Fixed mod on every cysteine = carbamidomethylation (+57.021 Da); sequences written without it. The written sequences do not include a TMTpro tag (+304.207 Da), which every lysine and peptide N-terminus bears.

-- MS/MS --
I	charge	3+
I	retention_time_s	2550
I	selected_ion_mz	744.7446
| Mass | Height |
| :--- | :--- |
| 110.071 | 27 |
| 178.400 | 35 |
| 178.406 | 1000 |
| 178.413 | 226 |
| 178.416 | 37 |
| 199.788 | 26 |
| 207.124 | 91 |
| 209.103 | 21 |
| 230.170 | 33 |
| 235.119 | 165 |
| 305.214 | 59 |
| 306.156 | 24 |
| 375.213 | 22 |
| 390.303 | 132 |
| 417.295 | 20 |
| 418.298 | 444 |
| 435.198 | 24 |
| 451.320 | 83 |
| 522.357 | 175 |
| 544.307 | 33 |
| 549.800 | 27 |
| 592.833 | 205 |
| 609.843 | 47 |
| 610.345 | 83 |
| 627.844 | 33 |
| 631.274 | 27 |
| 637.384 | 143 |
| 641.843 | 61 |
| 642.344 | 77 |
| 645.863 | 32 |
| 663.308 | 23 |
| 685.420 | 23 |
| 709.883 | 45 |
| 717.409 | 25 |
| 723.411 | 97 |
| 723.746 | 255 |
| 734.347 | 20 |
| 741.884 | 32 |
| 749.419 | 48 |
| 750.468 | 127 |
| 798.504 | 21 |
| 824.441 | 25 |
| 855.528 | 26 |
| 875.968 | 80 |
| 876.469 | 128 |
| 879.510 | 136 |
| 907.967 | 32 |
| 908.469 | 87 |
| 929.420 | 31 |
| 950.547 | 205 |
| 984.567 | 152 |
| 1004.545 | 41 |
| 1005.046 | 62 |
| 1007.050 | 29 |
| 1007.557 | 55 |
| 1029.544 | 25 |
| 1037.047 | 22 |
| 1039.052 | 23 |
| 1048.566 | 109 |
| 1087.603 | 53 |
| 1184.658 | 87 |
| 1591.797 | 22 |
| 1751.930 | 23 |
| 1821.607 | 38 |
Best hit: IPM[Oxidation]SLGEPHAELDAK, probability 99%
Modified residues: oxidation on M3 | Matched intensity: 51% | Bonds covered: 10 of 14 | From protein: PIH1 domain-containing protein 1 (PIH1D1, Q9NWS0) | Residues: 99-113 | Protein's organism: Homo sapiens | Measured neutral mass: 2231.212 Da | Residues the ladder does not order: P2-S4, L5-E7
Peak identities:
- H immonium, 110.071
- whole tag, 305.214
- internal-PHA, 306.156
- a(1), 390.303
- b(1), 418.298
- internal-EPHA, 435.198
- y(1), 451.320
- y(2), 522.357
- y(7) 2+, 544.307
- y(8) 2+, 592.833
- internal-PM[Oxidation]SLGE, 631.274
- y(3), 637.384
- b(9) 2+, 641.843
- b(9) 2+ iso1, 642.344
- internal-PHAELD, 663.308
- b(4)-CH4SO, 685.420
- precursor-CH4SO 3+, 723.411
- b(11) 2+, 741.884
- b(4), 749.419
- y(4), 750.468
- b(5)-CH4SO, 798.504
- b(6)-CH4SO, 855.528
- y(14)-CH4SO 2+, 875.968
- y(14)-CH4SO 2+ iso1, 876.469
- y(5), 879.510
- y(14) 2+, 907.967
- y(6), 950.547
- b(7)-CH4SO, 984.567
- b(7), 1048.566
- y(7), 1087.603
- y(8), 1184.658

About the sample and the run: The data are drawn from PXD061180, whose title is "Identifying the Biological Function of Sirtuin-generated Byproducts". The sample was obtained from Homo sapiens. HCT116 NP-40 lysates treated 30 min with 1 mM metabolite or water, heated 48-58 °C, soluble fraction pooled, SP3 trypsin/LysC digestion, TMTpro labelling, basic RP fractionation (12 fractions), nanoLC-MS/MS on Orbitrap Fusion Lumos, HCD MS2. Sample conditions: strain: HCT116; material: cell lysate; extract: soluble fraction after 48-58 °C heat gradient; multiplexed treatments: water control, O-acetyl-ADP-ribose, ADP-ribose, nicotinamide, NAD, AMP (1 mM each). Proteins were proteolysed with trypsin. The measurements used Orbitrap Fusion Lumos as the mass spectrometer and HCD for fragmentation.